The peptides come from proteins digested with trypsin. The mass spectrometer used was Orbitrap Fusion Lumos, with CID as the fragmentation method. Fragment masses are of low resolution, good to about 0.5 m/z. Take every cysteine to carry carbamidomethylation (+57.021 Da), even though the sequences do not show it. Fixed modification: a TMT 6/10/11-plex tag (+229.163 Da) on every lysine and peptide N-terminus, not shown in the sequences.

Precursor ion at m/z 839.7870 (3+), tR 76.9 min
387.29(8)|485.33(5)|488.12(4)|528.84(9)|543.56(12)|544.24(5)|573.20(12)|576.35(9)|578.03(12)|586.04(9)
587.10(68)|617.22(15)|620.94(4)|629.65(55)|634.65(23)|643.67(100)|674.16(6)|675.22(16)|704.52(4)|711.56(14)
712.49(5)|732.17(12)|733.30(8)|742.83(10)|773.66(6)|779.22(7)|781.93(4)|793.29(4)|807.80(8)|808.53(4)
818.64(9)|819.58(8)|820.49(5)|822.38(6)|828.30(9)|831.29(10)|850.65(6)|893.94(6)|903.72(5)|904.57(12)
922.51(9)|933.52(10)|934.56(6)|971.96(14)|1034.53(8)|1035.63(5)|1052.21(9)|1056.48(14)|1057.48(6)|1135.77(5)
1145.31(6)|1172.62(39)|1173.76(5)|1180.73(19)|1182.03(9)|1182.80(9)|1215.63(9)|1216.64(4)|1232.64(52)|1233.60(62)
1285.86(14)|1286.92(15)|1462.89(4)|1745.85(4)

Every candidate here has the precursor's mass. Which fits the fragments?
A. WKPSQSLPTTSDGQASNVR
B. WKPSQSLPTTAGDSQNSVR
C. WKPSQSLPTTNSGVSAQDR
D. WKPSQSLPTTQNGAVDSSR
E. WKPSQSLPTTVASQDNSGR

WKPSQSLPTTNSGVSAQDR, labeled C. Matched b and y ion counts: 17 for A, 15 for B, 21 for C, 15 for D and 14 for E.

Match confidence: 99%
Annotated peaks: b2++ 387.29; b5++ 543.56; y5 576.35; b6-H2O++ 578.03; b6++ 587.10; y12++ 617.22; b7++ 643.67; b9++ 742.83; b2 773.66; b10++ 793.29; b13++ 922.51; y9 933.52; y9 iso1 934.56; b14++ 971.96; y10 1034.53; y10 iso1 1035.63; y11 1135.77; b18++ or b6 1172.62; y12-NH3 1215.63; y12-NH3 iso1 1216.64; y12 1232.64; b7 1285.86